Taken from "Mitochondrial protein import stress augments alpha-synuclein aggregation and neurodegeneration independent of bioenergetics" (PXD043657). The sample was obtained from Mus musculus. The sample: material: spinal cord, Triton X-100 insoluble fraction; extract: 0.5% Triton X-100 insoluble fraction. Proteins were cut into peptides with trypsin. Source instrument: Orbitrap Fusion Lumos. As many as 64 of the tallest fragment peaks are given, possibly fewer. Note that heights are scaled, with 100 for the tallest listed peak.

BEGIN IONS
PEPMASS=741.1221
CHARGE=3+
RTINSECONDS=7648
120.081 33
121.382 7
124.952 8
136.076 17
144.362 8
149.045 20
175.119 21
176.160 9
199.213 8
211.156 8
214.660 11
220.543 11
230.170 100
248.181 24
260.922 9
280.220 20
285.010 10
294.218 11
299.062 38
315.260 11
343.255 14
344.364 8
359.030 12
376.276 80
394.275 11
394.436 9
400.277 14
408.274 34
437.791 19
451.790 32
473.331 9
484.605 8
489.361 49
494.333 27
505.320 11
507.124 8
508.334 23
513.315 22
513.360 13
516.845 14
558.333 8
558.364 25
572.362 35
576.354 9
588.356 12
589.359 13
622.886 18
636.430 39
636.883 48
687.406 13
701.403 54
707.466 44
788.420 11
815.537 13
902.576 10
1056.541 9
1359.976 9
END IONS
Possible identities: {"[TMT6plex]-K[TMT6plex]VESLQEEIAFLK[TMT6plex]": "confident, 99%"}
Chemical formula: C94[13C]12H176N19[15N]3O28
Monoisotopic mass: 2220.3338 Da
Error: +4.8 ppm
Explained intensity: 52%
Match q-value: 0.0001
From protein: Vimentin (Vim, P20152)
Protein positions: 223-235
Organism: Mus musculus
Stretches of unproven order: V2-E3
What each peak is: imm F 120.081, whole tag 230.170, b1++ 294.218, y1+ 376.276, b3++ 408.274, b4++ 451.790, y2+ 489.361, b5++ 508.334, b6++ 572.362, y3+ 636.430, b7++ 636.883, b8++ 701.403, y4+ 707.466, b3+ 815.537, b4+ 902.576